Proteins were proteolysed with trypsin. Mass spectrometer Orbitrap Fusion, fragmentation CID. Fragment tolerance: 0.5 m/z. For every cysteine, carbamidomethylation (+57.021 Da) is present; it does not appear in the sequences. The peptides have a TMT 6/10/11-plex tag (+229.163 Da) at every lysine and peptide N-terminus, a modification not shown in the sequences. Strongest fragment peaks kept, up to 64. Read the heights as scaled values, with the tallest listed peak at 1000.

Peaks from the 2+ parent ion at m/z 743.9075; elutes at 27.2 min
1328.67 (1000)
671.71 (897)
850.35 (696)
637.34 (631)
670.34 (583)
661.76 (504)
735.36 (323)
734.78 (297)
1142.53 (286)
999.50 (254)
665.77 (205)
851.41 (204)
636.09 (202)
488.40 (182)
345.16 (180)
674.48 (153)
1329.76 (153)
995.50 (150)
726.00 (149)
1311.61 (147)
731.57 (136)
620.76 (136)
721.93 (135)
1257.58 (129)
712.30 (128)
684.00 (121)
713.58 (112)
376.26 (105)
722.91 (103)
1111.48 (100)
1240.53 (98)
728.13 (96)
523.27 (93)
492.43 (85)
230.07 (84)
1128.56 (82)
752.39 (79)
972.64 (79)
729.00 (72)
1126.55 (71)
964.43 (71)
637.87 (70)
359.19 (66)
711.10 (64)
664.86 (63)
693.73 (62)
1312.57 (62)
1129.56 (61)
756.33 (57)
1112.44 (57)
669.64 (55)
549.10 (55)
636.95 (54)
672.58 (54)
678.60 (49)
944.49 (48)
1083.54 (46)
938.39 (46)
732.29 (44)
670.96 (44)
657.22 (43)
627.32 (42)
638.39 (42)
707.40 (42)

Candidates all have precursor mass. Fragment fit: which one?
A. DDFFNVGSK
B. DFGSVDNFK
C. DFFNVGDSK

The peptide is DFGSVDNFK (B). Series b and y, matched ions: 4 for A, 15 for B and 7 for C.

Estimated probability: 0.99
Assigned peaks:
m/z 345.16: b1
m/z 359.19: y1-17
m/z 376.26: y1
m/z 523.27: y2
m/z 549.10: b3
m/z 637.34: y3
m/z 707.40: a5
m/z 734.78: precursor-18^2+
m/z 752.39: y4
m/z 850.35: b6
m/z 851.41: y5
m/z 938.39: y6
m/z 964.43: b7
m/z 995.50: y7
m/z 1083.54: a8
m/z 1111.48: b8
m/z 1112.44: b8 13C
m/z 1142.53: y8